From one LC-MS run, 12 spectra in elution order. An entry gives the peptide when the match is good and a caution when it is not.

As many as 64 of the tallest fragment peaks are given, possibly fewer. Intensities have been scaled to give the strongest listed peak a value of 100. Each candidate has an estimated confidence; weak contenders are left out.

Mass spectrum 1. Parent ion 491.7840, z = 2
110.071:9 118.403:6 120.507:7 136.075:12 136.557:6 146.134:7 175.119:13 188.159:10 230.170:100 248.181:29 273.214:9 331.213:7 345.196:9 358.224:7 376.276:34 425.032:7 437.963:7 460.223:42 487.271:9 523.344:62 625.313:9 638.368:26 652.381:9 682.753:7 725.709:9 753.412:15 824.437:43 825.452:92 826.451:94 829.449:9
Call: unassigned

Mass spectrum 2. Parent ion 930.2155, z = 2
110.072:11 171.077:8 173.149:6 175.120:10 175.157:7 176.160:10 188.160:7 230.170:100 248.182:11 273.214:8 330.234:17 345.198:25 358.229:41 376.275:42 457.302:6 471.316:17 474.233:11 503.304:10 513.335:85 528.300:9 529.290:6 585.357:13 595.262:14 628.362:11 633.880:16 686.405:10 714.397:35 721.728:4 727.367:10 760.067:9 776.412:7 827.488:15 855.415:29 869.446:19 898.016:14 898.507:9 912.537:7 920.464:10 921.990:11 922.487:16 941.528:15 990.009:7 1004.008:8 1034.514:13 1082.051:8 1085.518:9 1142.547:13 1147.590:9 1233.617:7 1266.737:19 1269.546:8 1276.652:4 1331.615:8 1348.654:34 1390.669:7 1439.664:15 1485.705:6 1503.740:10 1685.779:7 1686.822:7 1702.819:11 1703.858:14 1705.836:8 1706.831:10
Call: no reliable match
A peptide near this m/z would explain some peaks: [+229.1629]-QLNEINYEDHK[+229.1629] [z=2] - y1 376.28, b2 471.32, y2 513.34, b3 585.36, y3 628.36, b4 714.40, b5 827.49, y5 920.46, b6 941.53, y6 1034.51, y7 1147.59, b9 1348.65

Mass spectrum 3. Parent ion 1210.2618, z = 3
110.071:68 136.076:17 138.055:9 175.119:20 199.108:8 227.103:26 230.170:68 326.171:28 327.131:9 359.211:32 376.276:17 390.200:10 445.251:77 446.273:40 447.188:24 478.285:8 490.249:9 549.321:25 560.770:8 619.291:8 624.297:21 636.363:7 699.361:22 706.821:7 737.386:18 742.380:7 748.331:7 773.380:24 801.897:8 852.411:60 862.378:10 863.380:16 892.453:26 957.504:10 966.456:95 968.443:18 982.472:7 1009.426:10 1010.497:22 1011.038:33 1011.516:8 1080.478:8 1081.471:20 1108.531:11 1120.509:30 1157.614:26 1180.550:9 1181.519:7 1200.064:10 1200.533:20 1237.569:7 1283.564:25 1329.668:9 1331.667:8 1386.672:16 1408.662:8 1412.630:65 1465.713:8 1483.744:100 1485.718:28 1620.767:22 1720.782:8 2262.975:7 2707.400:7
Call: unidentified

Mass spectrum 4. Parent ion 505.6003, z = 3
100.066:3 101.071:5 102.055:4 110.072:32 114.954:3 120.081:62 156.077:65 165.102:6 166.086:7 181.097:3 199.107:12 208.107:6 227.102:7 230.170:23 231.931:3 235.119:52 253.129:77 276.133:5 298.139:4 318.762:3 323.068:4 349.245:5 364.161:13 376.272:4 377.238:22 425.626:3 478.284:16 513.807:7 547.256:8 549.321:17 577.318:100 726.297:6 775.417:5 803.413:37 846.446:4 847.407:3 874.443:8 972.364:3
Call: no reliable match

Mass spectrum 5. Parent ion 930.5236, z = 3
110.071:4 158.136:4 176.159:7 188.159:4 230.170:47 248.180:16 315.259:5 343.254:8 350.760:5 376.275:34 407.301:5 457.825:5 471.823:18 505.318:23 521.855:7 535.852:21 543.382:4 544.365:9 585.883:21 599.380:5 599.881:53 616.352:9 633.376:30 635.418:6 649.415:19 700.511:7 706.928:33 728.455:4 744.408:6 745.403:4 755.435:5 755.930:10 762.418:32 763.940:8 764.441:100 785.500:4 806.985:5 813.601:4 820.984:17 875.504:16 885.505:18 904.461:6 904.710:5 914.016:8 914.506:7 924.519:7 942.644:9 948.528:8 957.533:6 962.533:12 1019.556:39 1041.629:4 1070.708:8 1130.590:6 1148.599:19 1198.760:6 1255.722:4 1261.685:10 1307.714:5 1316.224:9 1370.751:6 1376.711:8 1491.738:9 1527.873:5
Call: not identified

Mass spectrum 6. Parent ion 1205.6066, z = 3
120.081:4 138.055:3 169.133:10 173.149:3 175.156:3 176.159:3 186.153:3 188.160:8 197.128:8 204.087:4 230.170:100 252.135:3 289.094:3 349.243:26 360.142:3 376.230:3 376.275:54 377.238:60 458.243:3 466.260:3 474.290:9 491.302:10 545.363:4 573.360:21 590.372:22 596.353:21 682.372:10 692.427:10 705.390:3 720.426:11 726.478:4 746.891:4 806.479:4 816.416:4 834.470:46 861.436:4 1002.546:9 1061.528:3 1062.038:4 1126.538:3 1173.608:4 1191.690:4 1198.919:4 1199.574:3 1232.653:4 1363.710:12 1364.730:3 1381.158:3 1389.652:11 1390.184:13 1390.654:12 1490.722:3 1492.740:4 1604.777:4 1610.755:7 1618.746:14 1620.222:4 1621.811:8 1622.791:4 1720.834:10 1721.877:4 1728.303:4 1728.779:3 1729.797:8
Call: no reliable match

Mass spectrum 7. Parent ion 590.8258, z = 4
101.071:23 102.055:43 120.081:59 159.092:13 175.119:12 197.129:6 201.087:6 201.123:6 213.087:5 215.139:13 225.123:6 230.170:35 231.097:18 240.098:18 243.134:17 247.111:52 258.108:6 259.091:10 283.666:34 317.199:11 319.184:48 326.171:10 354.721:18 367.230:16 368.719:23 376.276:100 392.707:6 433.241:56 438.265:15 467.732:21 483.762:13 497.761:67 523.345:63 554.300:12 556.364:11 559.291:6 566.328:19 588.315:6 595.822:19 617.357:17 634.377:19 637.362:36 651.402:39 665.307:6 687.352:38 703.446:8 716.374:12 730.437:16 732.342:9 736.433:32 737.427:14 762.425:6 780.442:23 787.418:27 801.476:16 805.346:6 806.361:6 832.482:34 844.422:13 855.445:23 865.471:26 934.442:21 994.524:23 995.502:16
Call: no confident match
A peptide near this m/z would explain some peaks: [+229.1629]-HAQAVEELTEQLEQFK[+229.1629] [z=4] - y1 376.28, b2 438.27, y2 523.35, b3 566.33, b4 637.36, y3 651.40, b5 736.43, y4 780.44, b6 865.47

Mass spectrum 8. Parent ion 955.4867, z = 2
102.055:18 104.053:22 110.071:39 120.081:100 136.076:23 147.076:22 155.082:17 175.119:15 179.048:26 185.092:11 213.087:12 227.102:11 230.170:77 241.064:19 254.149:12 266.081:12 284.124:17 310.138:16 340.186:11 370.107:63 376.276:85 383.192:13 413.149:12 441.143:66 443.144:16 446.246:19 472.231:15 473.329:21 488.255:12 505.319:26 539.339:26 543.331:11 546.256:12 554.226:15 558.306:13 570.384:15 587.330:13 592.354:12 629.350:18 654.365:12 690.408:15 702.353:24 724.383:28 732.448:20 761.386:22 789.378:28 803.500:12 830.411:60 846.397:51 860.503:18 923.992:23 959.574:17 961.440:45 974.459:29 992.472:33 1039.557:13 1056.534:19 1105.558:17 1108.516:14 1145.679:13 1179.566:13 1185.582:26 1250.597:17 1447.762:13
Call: unidentified

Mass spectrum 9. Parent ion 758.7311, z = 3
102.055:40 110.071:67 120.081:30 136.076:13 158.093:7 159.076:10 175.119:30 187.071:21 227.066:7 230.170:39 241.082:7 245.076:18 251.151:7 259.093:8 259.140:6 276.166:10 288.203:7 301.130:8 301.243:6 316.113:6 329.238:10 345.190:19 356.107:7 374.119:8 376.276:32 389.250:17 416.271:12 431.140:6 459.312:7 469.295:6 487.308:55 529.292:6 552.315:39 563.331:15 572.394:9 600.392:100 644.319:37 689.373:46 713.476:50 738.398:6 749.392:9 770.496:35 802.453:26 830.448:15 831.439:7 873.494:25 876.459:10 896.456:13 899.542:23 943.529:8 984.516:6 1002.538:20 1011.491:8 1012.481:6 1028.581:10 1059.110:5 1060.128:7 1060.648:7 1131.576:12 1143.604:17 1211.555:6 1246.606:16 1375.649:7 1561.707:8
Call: [+42.0106]-LSC[+57.0215]LK[+229.1629]EEM[+15.9949]PPQELTRR
Estimated probability: 0.35
Peak annotations: {"y1 +R": 175.12, "y6": 802.45, "y9 +M[+15.9949]PP": 1143.60, "b5": 873.49, "b6 +E": 1002.54, "b7 +E": 1131.58, "b9 +M[+15.9949]P": 1375.65, "y1-NH3": 158.09, "b6-H2O": 984.52, "E immonium": 102.06, "whole tag": 230.17}

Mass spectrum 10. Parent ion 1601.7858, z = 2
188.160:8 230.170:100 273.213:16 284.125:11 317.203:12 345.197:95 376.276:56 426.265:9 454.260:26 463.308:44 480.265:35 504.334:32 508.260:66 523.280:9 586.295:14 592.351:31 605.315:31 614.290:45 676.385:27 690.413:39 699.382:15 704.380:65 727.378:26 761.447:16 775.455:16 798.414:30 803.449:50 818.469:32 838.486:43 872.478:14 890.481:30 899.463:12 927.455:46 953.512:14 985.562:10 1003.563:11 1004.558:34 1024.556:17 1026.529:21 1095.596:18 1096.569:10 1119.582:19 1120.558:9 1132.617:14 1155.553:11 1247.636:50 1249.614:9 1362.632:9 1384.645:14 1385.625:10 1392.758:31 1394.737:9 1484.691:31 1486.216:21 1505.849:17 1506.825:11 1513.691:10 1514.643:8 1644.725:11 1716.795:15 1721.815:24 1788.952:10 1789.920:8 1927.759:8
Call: unknown

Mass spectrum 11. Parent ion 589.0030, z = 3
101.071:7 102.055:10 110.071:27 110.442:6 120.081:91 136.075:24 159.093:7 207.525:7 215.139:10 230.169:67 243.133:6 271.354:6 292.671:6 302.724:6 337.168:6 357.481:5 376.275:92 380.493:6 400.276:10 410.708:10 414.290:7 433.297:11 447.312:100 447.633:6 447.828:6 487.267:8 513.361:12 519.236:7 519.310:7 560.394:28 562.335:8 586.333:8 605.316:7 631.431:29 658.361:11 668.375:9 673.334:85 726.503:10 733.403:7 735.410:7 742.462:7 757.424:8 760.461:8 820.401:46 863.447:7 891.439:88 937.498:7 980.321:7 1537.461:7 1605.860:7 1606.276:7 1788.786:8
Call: unknown

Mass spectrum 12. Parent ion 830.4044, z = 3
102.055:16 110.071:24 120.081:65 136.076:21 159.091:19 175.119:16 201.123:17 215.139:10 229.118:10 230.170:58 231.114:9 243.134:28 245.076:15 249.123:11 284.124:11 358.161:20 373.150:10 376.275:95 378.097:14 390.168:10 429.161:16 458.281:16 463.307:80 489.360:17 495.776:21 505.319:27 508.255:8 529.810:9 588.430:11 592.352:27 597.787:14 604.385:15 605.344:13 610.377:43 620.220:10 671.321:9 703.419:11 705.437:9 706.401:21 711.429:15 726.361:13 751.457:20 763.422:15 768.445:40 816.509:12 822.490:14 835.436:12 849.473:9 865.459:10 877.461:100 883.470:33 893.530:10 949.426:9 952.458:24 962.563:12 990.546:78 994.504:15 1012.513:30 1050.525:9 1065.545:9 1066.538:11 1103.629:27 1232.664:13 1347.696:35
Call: no confident match

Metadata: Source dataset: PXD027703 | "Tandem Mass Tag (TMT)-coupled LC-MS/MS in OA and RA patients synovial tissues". The sample analysed here came from Homo sapiens. Sample conditions: run type: fraction series; material: synovial tissue; mixed groups: rheumatoid arthritis pools and osteoarthritis pools; extract: high pH reversed-phase peptide fraction. Proteolysis: trypsin. These are HCD spectra acquired on Q Exactive.